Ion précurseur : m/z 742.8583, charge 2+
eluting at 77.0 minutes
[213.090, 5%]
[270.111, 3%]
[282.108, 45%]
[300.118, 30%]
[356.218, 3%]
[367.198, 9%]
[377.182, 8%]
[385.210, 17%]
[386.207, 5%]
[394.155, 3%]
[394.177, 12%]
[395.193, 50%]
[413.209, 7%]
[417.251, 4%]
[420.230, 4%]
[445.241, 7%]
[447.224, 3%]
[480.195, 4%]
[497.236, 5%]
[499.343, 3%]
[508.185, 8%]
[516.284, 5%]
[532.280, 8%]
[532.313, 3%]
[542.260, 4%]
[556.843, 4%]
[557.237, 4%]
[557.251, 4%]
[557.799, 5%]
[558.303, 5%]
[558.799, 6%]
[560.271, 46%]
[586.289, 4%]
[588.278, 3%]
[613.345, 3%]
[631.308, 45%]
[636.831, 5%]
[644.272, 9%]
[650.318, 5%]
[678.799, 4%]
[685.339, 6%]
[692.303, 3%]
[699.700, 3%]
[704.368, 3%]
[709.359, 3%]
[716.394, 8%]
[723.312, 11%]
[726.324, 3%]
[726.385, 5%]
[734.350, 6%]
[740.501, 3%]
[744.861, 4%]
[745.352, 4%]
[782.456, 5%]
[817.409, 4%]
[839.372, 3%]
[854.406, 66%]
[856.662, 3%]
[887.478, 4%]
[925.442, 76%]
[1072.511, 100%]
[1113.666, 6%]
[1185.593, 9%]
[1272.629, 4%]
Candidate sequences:
1) DPSIFALPSYC(cam)SK: almost certain
Modified residues: carbamidomethylation on C11; Elemental formula: C67H101N15O21S; Theoretical neutral mass: 1483.7017 Da; Explained intensity: 78%; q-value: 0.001; Neutral mass: 1483.702 Da; Order not shown by the fragments: L7-P8, C11-K13
Interpreted peaks: 394.18: y3, 557.24: y4, 644.27: y5, 854.41: y7, 925.44: y8, 1072.51: y9, 1185.59: y10, 1272.63: y11, 685.34: y12^2, 213.09: b2, 300.12: b3, 413.21: b4, 560.27: b5, 631.31: b6, 723.31: y6-H2O, 282.11: b3-H2O, 395.19: b4-H2O, 542.26: b5-H2O, 726.39: b7-H2O, 385.21: a4, 532.28: a5, 734.35: p-NH3^2, 445.24: internal PSIF, 508.19: internal PSYC(cam), 516.28: internal PSIFA

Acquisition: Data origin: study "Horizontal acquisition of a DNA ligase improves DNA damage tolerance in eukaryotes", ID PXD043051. Taxonomy: Adineta vaga. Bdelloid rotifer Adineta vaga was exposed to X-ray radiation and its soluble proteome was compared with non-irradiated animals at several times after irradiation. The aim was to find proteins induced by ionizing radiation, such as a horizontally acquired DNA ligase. Sample conditions: material: whole animal soluble protein extract. Digestion of the proteins employed trypsin. Acquisition was done on timsTOF Pro.